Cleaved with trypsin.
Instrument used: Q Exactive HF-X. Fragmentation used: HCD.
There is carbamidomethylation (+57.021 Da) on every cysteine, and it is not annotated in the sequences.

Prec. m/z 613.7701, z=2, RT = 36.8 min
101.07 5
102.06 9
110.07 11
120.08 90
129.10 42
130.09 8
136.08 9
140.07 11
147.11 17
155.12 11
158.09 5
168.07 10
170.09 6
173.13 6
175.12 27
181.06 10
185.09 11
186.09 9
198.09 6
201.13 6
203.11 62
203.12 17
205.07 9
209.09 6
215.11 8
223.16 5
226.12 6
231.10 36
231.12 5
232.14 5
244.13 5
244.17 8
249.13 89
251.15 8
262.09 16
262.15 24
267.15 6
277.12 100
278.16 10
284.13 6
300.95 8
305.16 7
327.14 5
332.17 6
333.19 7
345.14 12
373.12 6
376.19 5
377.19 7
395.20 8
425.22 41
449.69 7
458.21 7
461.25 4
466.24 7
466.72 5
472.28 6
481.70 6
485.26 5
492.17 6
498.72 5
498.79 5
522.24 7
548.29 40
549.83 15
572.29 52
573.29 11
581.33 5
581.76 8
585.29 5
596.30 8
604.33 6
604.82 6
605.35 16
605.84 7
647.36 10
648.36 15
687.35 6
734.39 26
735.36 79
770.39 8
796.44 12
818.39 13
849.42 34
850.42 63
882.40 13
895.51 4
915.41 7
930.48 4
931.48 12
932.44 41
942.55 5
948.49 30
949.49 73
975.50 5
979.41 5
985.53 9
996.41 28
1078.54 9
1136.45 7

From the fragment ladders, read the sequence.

Precursor m/z 613.7701 at 2+ works out to 1225.526 Da neutral mass.

y ladder (C-terminus first), start = water + proton (19.018):
y1 175.12: +156.10 = R
y2 262.15: +87.03 = S
y3 425.22: +163.07 = Y
y4 572.29: +147.07 = F
y5 735.36: +163.07 = Y
y6 882.40: +147.04 = M(+15.99)
How far from the last y ion to MH+? 344.13 = residues not identified by this step

From the N-terminus, the b series, with one proton (1.007) as its origin:
b2 231.10: +230.09 = a gap (could be E + T, or M + V, in either order)
b3 345.14: +114.04 = N
b4 492.17: +147.03 = M(+15.99)

The steps fix <230.09>NM[Oxidation]YFYSR, where a mass stands for residues that they leave open.

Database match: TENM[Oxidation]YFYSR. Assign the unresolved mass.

- TE: calculated 230.090, observed 230.09
Total: 1225.507 Da calculated, 1225.526 Da from the precursor.

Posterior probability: 0.99
Fragment annotation: 120.08 Imm-F, 735.36 y5, 203.11 a2, 572.29 y4, 425.22 y3, 932.44 y7-CH4SO, 231.10 b2, 175.12 y1, 262.15 y2, 882.40 y6, 818.39 y6-CH4SO, 345.14 b3, 136.08 Imm-Y, 102.06 Imm-E, 581.76 precursor-CH4SO++, 492.17 b4, 466.72 y7-CH4SO++, 979.41 y7-NH3, 158.09 y1-NH3, 327.14 b3-H2O, 498.72 y7++
Likely co-fragmented peptide: FEVDSVSQTGR, charge 2, m/z 612.80; its peaks: 232.14 y2, 277.12 b2, 333.19 y3, 376.19 b3, 461.25 y4, 548.29 y5, 647.36 y6, 734.39 y7, 849.42 y8, 948.49 y9